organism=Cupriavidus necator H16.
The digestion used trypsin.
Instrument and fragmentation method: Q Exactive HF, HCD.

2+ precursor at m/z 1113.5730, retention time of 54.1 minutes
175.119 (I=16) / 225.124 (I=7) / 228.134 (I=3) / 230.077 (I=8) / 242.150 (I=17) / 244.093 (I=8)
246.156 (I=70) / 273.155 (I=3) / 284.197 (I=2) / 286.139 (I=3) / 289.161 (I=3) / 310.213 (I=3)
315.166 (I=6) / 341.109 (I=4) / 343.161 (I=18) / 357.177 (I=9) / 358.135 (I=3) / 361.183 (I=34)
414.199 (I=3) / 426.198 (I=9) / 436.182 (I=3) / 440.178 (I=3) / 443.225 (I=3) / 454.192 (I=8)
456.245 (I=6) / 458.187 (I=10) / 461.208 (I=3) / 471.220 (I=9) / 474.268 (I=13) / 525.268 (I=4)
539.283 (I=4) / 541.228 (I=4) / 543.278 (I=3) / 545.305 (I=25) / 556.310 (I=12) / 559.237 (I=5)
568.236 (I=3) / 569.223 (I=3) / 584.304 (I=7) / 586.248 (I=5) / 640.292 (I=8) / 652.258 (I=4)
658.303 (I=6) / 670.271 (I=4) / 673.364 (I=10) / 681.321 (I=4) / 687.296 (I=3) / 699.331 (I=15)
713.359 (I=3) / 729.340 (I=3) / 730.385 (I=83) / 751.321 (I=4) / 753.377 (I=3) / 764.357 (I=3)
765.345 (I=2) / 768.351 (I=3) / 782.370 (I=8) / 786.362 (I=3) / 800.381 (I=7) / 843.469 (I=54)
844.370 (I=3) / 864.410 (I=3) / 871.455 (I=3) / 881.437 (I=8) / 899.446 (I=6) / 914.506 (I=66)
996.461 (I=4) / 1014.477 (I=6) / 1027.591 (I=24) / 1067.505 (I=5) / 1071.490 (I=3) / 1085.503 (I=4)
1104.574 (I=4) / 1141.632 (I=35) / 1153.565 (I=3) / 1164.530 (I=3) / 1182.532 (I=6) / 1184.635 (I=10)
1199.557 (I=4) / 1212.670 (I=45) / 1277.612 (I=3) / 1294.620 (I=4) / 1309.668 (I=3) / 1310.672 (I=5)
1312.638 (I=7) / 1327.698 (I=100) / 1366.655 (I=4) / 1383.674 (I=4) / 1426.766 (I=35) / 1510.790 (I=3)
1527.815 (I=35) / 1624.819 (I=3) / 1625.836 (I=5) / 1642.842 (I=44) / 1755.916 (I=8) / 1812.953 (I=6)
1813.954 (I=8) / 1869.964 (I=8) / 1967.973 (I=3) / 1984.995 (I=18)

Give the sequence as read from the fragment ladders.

Converting the precursor at m/z 1113.5730 (2+) to neutral mass gives 2225.131 Da.

y ladder from the C-terminus, baseline water + proton = 19.018:
y1 175.119: +156.101 = R
y2 246.156: +71.037 = A
y3 361.183: +115.027 = D
y4 474.268: +113.085 = L/I
y5 545.305: +71.037 = A
y6 673.364: +128.059 = Q
y7 730.385: +57.021 = G
y8 843.469: +113.084 = L/I
y9 914.506: +71.037 = A
y10 1027.591: +113.085 = L/I
y11 1141.632: +114.041 = N
y12 1212.670: +71.038 = A
y13 1327.698: +115.028 = D
y14 1426.766: +99.068 = V
y15 1527.815: +101.049 = T
y16 1642.842: +115.027 = D
y17 1755.916: +113.074 = L/I
y18 1812.953: +57.037 = G
y19 1869.964: +57.011 = G
y20 1984.995: +115.031 = D
Final y -> MH+: 241.14 = a gap that fits L/I + Q (order open)

b series (read from the N-terminus; start 1.007, a proton):
b2 242.150: +241.143 = a gap that fits L/I + Q (order open)
b3 357.177: +115.027 = D
b4 414.199: +57.022 = G
b5 471.220: +57.021 = G
b6 584.304: +113.084 = L/I
b7 699.331: +115.027 = D
b8 800.381: +101.050 = T
b9 899.446: +99.065 = V
b10 1014.477: +115.031 = D
b11 1085.503: +71.026 = A
b12 1199.557: +114.054 = N
b13 1312.638: +113.081 = L/I
b14 1383.674: +71.036 = A

Putting the steps together: [241.143]DGGLDTVDANLALGQALDAR. This is not a full sequence. I and L are not distinguished.

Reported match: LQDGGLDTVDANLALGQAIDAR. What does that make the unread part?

241.143 Da is LQ, whose residues add up to 241.143.
Its calculated mass is 2225.129 Da, and the precursor gives 2225.131.

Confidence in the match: almost certain, 99%
Marked peaks:
175.119  y1
225.124  b2-NH3
228.134  int(NL)
230.077  int(DGG)
242.150  b2
244.093  int(QD)
246.156  y2
286.139  int(GLD)
343.161  int(DGGL)
357.177  b3
358.135  int(QDGG)
361.183  y3
414.199  b4
443.225  a5
454.192  b5-NH3
471.220  b5
474.268  y4
545.305  y5
556.310  a6
584.304  b6
673.364  y6
681.321  b7-H2O
699.331  b7
713.359  y7-NH3
730.385  y7
782.370  b8-H2O
800.381  b8
843.469  y8
871.455  a9
881.437  b9-H2O
899.446  b9
914.506  y9
996.461  b10-H2O
1014.477  b10
1027.591  y10
1067.505  b11-H2O
1085.503  b11
1104.574  precursor-H2O(2+)
1141.632  y11
1182.532  b12-NH3
1199.557  b12
1212.670  y12
1294.620  b13-H2O
1310.672  y13-NH3
1312.638  b13
1327.698  y13
1366.655  b14-NH3
1383.674  b14
1426.766  y14
1510.790  y15-NH3
1527.815  y15
1624.819  y16-H2O
1625.836  y16-H2O M+1
1642.842  y16
1755.916  y17
1812.953  y18
1813.954  y18 M+1
1869.964  y19
1967.973  y20-NH3
1984.995  y20